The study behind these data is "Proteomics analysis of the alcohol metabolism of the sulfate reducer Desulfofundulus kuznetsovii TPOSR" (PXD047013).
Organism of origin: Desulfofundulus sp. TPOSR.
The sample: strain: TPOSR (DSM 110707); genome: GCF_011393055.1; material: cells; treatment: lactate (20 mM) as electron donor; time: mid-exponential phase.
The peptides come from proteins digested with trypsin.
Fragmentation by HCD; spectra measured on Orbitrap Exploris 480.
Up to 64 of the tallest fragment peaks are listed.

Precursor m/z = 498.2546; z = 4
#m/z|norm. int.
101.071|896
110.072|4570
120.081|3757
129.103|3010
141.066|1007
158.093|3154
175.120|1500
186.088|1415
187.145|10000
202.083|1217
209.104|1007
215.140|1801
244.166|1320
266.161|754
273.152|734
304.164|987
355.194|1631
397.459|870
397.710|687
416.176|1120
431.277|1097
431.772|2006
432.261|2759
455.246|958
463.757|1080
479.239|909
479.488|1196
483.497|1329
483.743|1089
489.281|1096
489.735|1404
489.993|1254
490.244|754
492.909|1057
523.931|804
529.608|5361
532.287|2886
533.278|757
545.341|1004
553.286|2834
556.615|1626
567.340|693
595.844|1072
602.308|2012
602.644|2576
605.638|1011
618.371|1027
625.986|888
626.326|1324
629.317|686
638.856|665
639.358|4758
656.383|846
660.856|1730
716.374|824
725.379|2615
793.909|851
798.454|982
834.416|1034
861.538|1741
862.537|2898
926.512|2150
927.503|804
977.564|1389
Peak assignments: 101.071 [immonium Q] | 110.072 [immonium H] | 120.081 [immonium F] | 158.093 [a2] | 175.120 [y1] | 186.088 [b2] | 209.104 [internal AH] | 304.164 [y2] | 355.194 [y9+++] | 432.261 [y3] | 455.246 [y8-NH3++] | 463.757 [y8++] | 529.608 [y14+++] | 532.287 [y9++] | 545.341 [y4] | 553.286 [y15+++] | 602.308 [y16+++] | 602.644 [y16+++ M+1] | 625.986 [y17+++] | 626.326 [y17+++ M+1] | 660.856 [y12++] | 716.374 [y13-H2O++] | 725.379 [y13++] | 793.909 [y14++] | 798.454 [y7] | 926.512 [y8]
Rank 1: NAFAHESGIHQD(-h2o)GVLKER
Probability: 85%
Next best: other (prob. 15%)
Mods: dehydration on D12; Formula: C86H132N28O27; Monoisotopic mass: 1988.9817 Da; Precursor mass error: +3.8 ppm; Backbone bonds with an ion: 13 of 17; Order taken from the database: S7-I9, D12-V14